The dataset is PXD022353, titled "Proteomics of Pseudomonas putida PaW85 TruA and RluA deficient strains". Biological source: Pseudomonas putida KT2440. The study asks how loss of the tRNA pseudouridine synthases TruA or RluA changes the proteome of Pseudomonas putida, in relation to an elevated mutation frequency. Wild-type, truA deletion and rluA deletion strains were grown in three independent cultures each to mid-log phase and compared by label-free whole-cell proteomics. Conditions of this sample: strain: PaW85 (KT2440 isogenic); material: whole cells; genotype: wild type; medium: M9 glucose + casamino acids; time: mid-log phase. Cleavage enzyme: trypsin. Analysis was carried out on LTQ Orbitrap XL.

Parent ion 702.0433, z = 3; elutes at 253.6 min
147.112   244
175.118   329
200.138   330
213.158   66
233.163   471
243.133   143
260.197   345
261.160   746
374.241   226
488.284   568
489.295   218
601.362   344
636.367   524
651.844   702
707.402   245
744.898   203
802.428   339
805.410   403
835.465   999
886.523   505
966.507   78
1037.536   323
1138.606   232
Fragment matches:
147.11 y1
233.16 a2
260.20 y2
261.16 b2
374.24 b3
489.30 y5
636.37 y6
651.84 y14²⁺
707.40 y7
802.43 b7
835.47 y9
966.51 y10
1037.54 y11
1138.61 b11
Top hit: LFLLADEPPAAMGAAFSAALK
Confidence: confident
Modified residues: none; Molecular formula: C98H154N22O27S; Intensity explained: 66%; Cleavages seen: 11 of 20; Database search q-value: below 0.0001; From protein: Transcriptional regulator, AraC family (PP_4482, Q88EI1); Position in protein: 70-90